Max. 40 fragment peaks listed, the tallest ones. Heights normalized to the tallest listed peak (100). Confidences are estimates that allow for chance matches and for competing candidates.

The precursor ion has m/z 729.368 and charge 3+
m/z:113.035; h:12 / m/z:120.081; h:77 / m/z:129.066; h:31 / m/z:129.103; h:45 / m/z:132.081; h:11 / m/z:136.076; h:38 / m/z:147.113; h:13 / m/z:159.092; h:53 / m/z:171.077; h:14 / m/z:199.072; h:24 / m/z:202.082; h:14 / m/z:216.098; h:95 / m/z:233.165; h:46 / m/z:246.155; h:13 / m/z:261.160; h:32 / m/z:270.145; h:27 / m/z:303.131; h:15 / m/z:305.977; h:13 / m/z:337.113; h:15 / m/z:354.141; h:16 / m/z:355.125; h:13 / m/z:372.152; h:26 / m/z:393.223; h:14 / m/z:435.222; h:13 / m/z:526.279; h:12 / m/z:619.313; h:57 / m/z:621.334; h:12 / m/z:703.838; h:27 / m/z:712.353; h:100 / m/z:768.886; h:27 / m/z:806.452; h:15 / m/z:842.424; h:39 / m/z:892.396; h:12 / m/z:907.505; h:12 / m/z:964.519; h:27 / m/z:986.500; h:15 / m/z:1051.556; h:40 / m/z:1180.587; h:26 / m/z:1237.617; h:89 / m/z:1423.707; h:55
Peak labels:
imm F 120.081
imm W 159.092
b2-NH3 199.072
int(NS) 202.082
b2 216.098
int(IF-CO) 233.165
y2 246.155
int(IF) 261.160
b3 303.131
b4-H2O 372.152
y3 393.223
int(SSIF) 435.222
y10++ 526.279
y12++ 619.313
y5 621.334
y13-NH3++ 703.838
y13++ 712.353
y14++ 768.886
y7 806.452
y15++ 842.424
y8 907.505
y9 964.519
y10 1051.556
y11 1180.587
y12 1237.617
y13 1423.707
Top candidate: TNSSIFIWGESGTGKEVFAR
Confidence: 99%
Other contenders: nothing close
Share of listed intensity explained: 78%
Backbone bonds with an ion: 14 of 19
Organism: Clostridioides difficile
Measured neutral mass: 2185.082 Da

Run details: Biological source: Clostridioides difficile 630. Recorded for this sample: strain: 630; material: spores; extract: total spore proteins, urea 8 M. The enzyme used for digestion was trypsin. Spectra were acquired by HCD fragmentation; the instrument was Q Exactive HF.